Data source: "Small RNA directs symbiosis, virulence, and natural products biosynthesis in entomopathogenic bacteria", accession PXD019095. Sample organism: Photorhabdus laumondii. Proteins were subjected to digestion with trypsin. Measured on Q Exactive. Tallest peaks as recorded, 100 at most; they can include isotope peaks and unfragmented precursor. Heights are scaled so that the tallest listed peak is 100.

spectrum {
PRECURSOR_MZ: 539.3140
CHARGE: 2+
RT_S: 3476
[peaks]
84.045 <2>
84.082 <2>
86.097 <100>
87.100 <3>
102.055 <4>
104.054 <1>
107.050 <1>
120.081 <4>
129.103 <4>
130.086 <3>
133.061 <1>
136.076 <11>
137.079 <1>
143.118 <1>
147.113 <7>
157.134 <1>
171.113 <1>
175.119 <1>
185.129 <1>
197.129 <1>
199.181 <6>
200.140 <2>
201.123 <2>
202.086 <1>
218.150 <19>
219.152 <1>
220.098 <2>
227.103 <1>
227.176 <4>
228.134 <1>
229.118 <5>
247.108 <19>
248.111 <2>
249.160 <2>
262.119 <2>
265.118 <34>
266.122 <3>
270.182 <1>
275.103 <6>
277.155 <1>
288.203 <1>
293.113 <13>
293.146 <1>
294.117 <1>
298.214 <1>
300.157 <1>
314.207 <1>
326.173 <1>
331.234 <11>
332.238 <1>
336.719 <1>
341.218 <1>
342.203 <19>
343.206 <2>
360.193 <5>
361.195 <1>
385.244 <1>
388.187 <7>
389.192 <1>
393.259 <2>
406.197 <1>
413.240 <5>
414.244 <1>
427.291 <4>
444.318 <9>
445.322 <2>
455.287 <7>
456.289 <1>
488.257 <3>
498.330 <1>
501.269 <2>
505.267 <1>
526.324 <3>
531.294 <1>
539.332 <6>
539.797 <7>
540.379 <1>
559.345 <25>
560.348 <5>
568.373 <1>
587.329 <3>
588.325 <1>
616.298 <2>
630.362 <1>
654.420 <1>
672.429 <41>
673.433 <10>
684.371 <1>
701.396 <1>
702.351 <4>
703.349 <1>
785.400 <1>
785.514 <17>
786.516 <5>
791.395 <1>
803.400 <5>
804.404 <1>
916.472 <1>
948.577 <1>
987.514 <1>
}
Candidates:
1) EYILDIIAK (almost certain, 99%)
Modified residues: none; Elemental formula: C51H84N10O15; Calculated monoisotopic mass: 1076.6118 Da; Precursor mass error: +1.6 ppm; Matched intensity: 83%; Bond coverage: 8 of 8; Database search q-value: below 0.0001; Source protein: Ribonuclease R (rnr, A0A6L9JSF0); Location: 22-30; Species: Photorhabdus laumondii; Measured neutral mass: 1076.613 Da; Stretches of unproven order: none
Fragment assignments: imm(E-H2O) = 84.045 | imm(K-NH3) = 84.082 | imm(L/I) = 86.097 | imm(L/I) iso1 = 87.100 | a1 = 102.055 | y1-H2O = 129.103 | y1-NH3 = 130.086 | imm(Y) = 136.076 | imm(Y) iso1 = 137.079 | y1 = 147.113 | internal-IA-CO = 157.134 | internal-IA = 185.129 | internal-IL-CO = 199.181 | y2-H2O = 200.140 | y2-NH3 = 201.123 | y2 = 218.150 | y2 iso1 = 219.152 | internal-IL = 227.176 | internal-LD = 229.118 | internal-YI-CO = 249.160 | a2 = 265.118 | a2 iso1 = 266.122 | b2-H2O = 275.103 | internal-YI = 277.155 | b2 = 293.113 | b2 iso1 = 294.117 | internal-IIA = 298.214 | y3-NH3 = 314.207 | y3 = 331.234 | y3 iso1 = 332.238 | y6++ = 336.719 | internal-ILD = 342.203 | internal-ILD iso1 = 343.206 | b3-H2O = 388.187 | b3-H2O iso1 = 389.192 | y7++ = 393.259 | b3 = 406.197 | internal-DIIA = 413.240 | internal-DIIA iso1 = 414.244 | y4-NH3 = 427.291 | y4 = 444.318 | y4 iso1 = 445.322 | internal-ILDI = 455.287 | internal-ILDI iso1 = 456.289 | b4-H2O = 501.269 | internal-YILD = 505.267 | y5 = 559.345 | y5 iso1 = 560.348 | b5-H2O = 616.298 | y6-H2O = 654.420 | y6 = 672.429 | y6 iso1 = 673.433 | y7 = 785.514 | y7 iso1 = 786.516 | y8 = 948.577